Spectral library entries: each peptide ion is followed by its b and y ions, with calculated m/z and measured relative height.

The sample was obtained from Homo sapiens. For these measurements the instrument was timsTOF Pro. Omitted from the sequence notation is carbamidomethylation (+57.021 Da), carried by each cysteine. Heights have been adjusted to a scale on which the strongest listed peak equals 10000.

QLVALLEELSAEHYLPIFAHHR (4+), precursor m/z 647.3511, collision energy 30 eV
242.150;3247 [b2], 260.641;6621 [y4²⁺], 312.178;5195 [y2],
341.218;5195 [b3], 390.717;10000 [y6²⁺], 439.243;7534 [y7²⁺],
449.237;4934 [y3], 520.274;1428 [y4], 577.317;7271 [y9²⁺],
645.846;9609 [y10²⁺], 667.342;5586 [y5], 745.886;5454 [y12²⁺],
780.426;6885 [y6], 789.402;5322 [y13²⁺], 845.944;4675 [y14²⁺],
877.479;6104 [y7], 910.466;6235 [y15²⁺], 974.987;4805 [y16²⁺],
990.563;3118 [y8], 1031.529;9741 [y17²⁺], 1088.071;5195 [y18²⁺],
1123.589;6362 [y19²⁺], 1153.626;4285 [y9], 1173.124;2338 [y20²⁺],
1290.685;1169 [y10]

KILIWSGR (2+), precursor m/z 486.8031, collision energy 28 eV
319.172;1576 [y3], 355.270;3274 [b3], 468.354;3152 [b4],
505.252;6968 [y4], 618.336;6851 [y5], 731.420;10000 [y6],
844.504;3999 [y7]

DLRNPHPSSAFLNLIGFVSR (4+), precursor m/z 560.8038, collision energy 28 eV
459.233;4512 [b8²⁺], 499.262;1158 [b4], 508.288;1403 [y4],
538.268;10000 [b10²⁺], 565.309;3779 [y5], 596.315;3477 [b5],
611.802;6890 [b11²⁺], 668.344;2622 [b12²⁺], 678.393;2378 [y6],
725.365;3049 [b13²⁺], 733.374;3779 [b6], 781.907;1158 [b14²⁺],
791.477;3293 [y7], 830.427;3354 [b7], 1075.528;1342 [b10],
1335.680;549 [b12]

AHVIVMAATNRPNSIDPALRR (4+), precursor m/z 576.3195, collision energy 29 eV
306.701;10000 [y5²⁺], 308.172;7607 [b3], 421.256;7280 [b4],
515.341;5220 [y4], 520.324;2174 [b5], 569.820;7935 [y10²⁺],
612.394;2935 [y5], 631.345;6631 [b12²⁺], 651.365;5977 [b6],
727.421;5869 [y6], 755.416;9238 [y13²⁺], 790.934;6631 [y14²⁺],
793.439;1196 [b8], 826.453;4021 [y15²⁺], 840.505;5107 [y7],
845.938;6196 [b16²⁺], 891.973;1305 [y16²⁺], 941.507;6846 [y17²⁺],
1138.633;3369 [y10]

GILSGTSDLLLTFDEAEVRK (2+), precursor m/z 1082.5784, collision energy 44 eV
303.214;10000 [y2], 402.282;4856 [y3], 531.325;2380 [y4],
731.357;4951 [b8], 731.405;2761 [y6], 846.432;857 [y7],
957.525;2000 [b10], 1070.609;857 [b11], 1094.548;3523 [y9],
1171.657;3237 [b12], 1207.632;1047 [y10], 1320.716;1047 [y11],
1433.800;4475 [y12], 1548.827;952 [y13], 1633.832;1238 [b16]

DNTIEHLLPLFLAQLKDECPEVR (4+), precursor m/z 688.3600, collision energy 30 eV
230.077;7646 [b2], 331.125;1059 [b3], 355.659;6587 [b6²⁺],
500.283;2354 [y4], 517.269;5176 [b9²⁺], 573.285;1530 [y9²⁺],
573.811;4707 [b10²⁺], 647.346;7881 [b11²⁺], 660.313;4587 [y5],
672.832;10000 [y11²⁺], 710.310;5176 [b6], 729.375;1177 [y12²⁺],
802.909;9648 [y13²⁺], 823.394;3647 [b7], 859.977;4941 [b15²⁺],
907.977;7178 [y15²⁺], 936.479;4941 [b8], 1032.478;2588 [y8],
1145.562;1059 [y9], 1344.658;1059 [y11]

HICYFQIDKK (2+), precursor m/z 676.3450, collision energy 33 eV
275.208;8872 [y2], 390.235;1451 [y3], 411.181;6611 [b3],
503.319;9678 [y4], 574.244;7417 [b4], 631.377;5161 [y5],
778.446;10000 [y6], 849.371;2097 [b6], 941.509;1451 [y7],
962.455;6772 [b7], 1077.482;3872 [b8], 1101.540;9194 [y8],
1205.577;3547 [b9], 1214.624;1774 [y9]

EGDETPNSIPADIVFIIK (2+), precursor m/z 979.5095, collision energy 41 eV
302.098;7705 [b3], 373.281;1757 [y3], 431.141;1621 [b4],
520.349;6758 [y4], 532.189;10000 [b5], 619.418;1351 [y5],
629.241;4460 [b6], 743.284;6353 [b7], 830.316;8110 [b8],
943.400;6890 [b9], 1015.619;8516 [y9], 1128.703;6353 [y10],
1215.735;2837 [y11], 1339.601;2703 [b13], 1426.830;5269 [y13],
1438.670;1216 [b14], 1527.878;5542 [y14]

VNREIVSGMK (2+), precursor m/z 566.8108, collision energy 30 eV
278.153;7500 [y2], 335.175;4243 [y3], 422.207;2878 [y4],
499.262;1515 [b4], 521.275;1666 [y5], 612.346;3105 [b5],
634.359;3635 [y6], 711.415;1439 [b6], 763.402;1895 [y7],
798.447;1591 [b7], 855.468;10000 [b8], 919.503;1439 [y8],
986.509;1439 [b9]

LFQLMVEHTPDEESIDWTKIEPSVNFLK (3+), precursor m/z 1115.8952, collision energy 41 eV
389.218;7905 [b3], 804.461;3064 [y7], 933.504;4194 [y8],
998.513;3386 [b8], 1046.588;6289 [y9], 1086.501;5000 [b18²⁺],
1124.063;10000 [y19²⁺], 1243.116;3872 [y21²⁺], 1422.692;1774 [y24²⁺],
1543.744;6934 [b26²⁺]

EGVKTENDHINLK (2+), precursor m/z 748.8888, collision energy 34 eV
374.240;10000 [y3], 624.383;3962 [y5], 739.410;7549 [y6],
853.453;1698 [y7], 982.495;3962 [y8], 1083.543;3584 [y9],
1211.638;9243 [y10]

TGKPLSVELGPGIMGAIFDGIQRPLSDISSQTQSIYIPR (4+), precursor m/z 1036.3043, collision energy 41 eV
272.172;4666 [y2], 385.256;3445 [y3], 489.274;8999 [y8²⁺],
491.782;7109 [b10²⁺], 497.308;1222 [b5], 548.319;7334 [y4],
661.403;2888 [y5], 683.409;10000 [b7], 690.881;4888 [b14²⁺],
748.435;9224 [y6], 754.911;5000 [b16²⁺], 811.453;7334 [b17²⁺],
812.451;3000 [b8], 854.449;2000 [y15²⁺], 876.494;5444 [y7],
902.976;2222 [y16²⁺], 925.535;3333 [b9], 977.541;2222 [y8],
982.557;7554 [b10], 1027.553;7778 [b21²⁺], 1045.055;1000 [y18²⁺],
1136.631;2111 [b12], 1169.633;7002 [b23²⁺], 1187.622;3110 [y21²⁺],
1249.715;2111 [b13], 1261.156;8887 [y22²⁺], 1317.698;7778 [y23²⁺],
1318.217;5776 [b26²⁺], 1375.731;4888 [b27²⁺], 1381.727;4333 [y25²⁺],
1432.273;9775 [b28²⁺], 1447.247;1000 [y26²⁺], 1508.814;2111 [b16],
1583.334;6113 [b31²⁺], 1609.337;3333 [y30²⁺], 1633.858;2333 [b32²⁺]